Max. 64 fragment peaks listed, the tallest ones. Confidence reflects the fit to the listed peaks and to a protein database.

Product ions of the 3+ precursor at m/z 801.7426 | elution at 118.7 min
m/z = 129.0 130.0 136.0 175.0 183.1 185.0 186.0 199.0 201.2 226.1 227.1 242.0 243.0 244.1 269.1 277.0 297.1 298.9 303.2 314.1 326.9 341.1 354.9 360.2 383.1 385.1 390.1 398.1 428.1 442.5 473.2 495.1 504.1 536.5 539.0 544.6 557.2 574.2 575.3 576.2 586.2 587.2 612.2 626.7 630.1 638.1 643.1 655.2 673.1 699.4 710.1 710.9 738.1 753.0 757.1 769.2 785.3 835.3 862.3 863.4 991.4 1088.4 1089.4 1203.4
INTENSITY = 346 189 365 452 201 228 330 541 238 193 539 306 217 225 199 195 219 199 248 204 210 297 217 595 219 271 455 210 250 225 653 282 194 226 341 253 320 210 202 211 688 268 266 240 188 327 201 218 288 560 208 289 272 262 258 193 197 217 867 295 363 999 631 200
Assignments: y1 +R (175.0), y2 +Q (303.2), y3 +G (360.2), y4 +L (473.2), y5 +L (586.2), y6 +L (699.4), y7 +Y (862.3), y8 +E (991.4), y9 +P (1088.4), y10 +D (1203.4), y18³⁺ (710.9), b5 (574.2), b6 +V (673.1), b6-H2O (655.2), immonium Y (136.0), y5+i (587.2), y7+i (863.4), y9+i (1089.4)
Sequences that fit:
1. ESGEK[+43.0058]VIQGQTDPEYLLLGQR (confidence 0.85)
Formula: C103H167N29O37
Mass error: -0.7 ppm
Share of listed intensity explained: 41%
Taxon: Homo sapiens
Measured neutral mass: 2402.206 Da
Order taken from the database: E1-G3, E4-K5, I7-T11

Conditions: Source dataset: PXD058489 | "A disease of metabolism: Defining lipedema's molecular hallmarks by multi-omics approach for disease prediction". The sample derives from Homo sapiens. Sample conditions: run type: fraction series; material: subcutaneous adipose tissue; fraction: gel slice 1. Peptides were generated by digestion with trypsin. Acquired on Orbitrap Fusion Lumos. Fragment tolerance: 0.5 m/z.